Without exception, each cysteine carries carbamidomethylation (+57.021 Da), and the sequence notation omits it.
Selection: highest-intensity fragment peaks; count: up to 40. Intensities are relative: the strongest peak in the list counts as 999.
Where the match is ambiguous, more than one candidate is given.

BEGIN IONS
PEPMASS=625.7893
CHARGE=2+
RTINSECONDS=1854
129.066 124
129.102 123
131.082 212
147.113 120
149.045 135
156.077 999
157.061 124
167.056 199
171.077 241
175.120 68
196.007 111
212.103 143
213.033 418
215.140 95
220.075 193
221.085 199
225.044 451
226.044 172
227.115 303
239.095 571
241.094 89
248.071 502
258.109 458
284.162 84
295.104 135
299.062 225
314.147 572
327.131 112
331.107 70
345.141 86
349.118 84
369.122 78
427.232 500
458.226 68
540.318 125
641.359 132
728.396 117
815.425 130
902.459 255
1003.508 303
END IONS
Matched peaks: 156.077 y1 +H; 227.115 y2 +A; 314.147 y3 +S; 427.232 y4 +L; 540.318 y5 +I; 641.359 y6 +T; 728.396 y7 +S; 815.425 y8 +S; 902.459 y9 +S; 1003.508 y10 +T; 248.071 b2 +SC; 349.118 b3 +T; 331.107 b3-H2O; 220.075 a2; 215.140 internal TI
Proposed peptides:
* SCTSSSTILSAH, probability 99%
Formula: C49H83N15O21S
Monoisotopic mass: 1249.5609 Da
Precursor error: +2.5 ppm
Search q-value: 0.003
Precursor neutral mass: 1249.564 Da
Specificity: one end was not made by the enzyme

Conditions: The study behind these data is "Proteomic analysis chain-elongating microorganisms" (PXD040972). The sample: organism: Clostridium kluyveri-dominated enrichment culture; material: cell pellet; medium: mineral medium. The protease here was trypsin. Mass spectrometer: Q Exactive. Fragmentation method: HCD.